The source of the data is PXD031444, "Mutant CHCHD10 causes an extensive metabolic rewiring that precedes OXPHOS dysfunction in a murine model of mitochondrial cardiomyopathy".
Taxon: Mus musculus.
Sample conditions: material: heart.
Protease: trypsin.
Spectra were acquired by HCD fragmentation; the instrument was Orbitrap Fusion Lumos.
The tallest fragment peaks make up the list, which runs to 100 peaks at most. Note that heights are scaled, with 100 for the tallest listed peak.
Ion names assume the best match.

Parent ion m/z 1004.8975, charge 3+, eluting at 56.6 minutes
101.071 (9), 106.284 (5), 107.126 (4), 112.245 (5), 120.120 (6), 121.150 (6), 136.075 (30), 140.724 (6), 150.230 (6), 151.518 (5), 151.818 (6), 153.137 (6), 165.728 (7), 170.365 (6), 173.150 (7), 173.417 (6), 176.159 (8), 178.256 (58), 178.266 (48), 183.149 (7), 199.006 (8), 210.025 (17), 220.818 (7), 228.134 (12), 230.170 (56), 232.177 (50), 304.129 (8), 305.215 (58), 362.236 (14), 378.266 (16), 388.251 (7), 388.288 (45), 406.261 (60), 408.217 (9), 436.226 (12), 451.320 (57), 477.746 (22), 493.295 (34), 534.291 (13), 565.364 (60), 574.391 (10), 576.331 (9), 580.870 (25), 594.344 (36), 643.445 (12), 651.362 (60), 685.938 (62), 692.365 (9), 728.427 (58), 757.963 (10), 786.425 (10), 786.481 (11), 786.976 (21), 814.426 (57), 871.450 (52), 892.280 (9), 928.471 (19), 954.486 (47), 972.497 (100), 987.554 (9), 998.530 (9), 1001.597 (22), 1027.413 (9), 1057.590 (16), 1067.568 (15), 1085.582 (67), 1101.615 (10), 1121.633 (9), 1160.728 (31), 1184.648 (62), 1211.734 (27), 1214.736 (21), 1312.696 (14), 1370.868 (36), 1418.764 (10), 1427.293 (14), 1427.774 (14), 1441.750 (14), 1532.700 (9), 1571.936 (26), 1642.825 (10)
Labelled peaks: 451.320: y1, 565.364: y2, 728.427: y3, 1160.728: y4, 580.870: y4++, 1370.868: y6, 685.938: y6++, 757.963: y8++, 1571.936: y9, 786.481: y9++, 406.261: b1, 493.295: b2, 594.344: b3, 651.362: b4, 814.426: b5, 871.450: b6, 972.497: b7, 1085.582: b8, 1184.648: b9, 1441.750: b11, 1642.825: b14, 576.331: b3-H2O, 954.486: b7-H2O, 1067.568: b8-H2O, 378.266: a1, 1057.590: a8, 228.134: int. VQ, 643.445: int. PIK(tmtpro), 101.071: imm. Q, 136.075: imm. Y, 305.215: tag ion, 786.976: y9++ isotope
Putative IDs:
1. (tmtpro)-TSTGYGTLVQEGGSPIK(tmtpro)YNK(tmtpro) (confident)
Formula: C116[13C]21H221N27[15N]6O41; Precursor error: -1.4 ppm; Bond coverage: 16 of 19; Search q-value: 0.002; Protein match: Succinyl-CoA:3-ketoacid coenzyme A transferase 1, mitochondrial (Oxct1, Q9D0K2); Organism: Mus musculus; Cleavage: one end was not made by the enzyme; Residues whose order the peaks leave open: Q10-E11, G13-S14, P15-I16